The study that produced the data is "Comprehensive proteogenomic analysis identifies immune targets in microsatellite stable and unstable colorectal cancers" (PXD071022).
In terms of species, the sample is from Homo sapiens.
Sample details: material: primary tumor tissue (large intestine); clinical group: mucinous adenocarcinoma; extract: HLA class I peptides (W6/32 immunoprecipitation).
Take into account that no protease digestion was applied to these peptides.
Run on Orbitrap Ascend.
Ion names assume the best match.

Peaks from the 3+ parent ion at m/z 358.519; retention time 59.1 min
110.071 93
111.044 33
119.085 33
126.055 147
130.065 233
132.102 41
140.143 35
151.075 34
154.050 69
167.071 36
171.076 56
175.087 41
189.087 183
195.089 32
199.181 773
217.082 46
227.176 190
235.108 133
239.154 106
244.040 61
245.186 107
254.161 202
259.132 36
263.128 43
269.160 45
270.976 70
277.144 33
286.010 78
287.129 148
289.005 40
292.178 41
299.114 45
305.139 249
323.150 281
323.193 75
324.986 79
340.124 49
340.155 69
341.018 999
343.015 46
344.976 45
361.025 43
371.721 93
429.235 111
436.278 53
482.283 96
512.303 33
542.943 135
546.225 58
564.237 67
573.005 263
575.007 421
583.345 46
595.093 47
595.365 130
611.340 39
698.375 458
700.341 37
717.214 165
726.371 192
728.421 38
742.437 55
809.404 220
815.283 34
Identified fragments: {"132.10": "y1+ +I", "269.16": "y2+ +H", "482.28": "y4+ +RG", "595.37": "y5+ +I", "742.44": "y6+ +F", "371.72": "y6++", "429.24": "y7++ +D", "217.08": "b2+ +SE", "189.09": "a2+", "110.07": "immonium H"}
Interpretation: SEDFIRGHI
Probability: 90%
Not ruled out: nothing close
Modified residues: none | Elemental formula: C47H72N14O15 | Theoretical neutral mass: 1072.5302 Da | Bonds covered: 6 of 8 | Protein match: TBC domain-containing protein kinase-like protein (TBCK, Q8TEA7) | Position in protein: 802-810 | Taxon: Homo sapiens | Measured neutral mass: 1072.535 Da | Residues the ladder does not order: S1-E2, R6-G7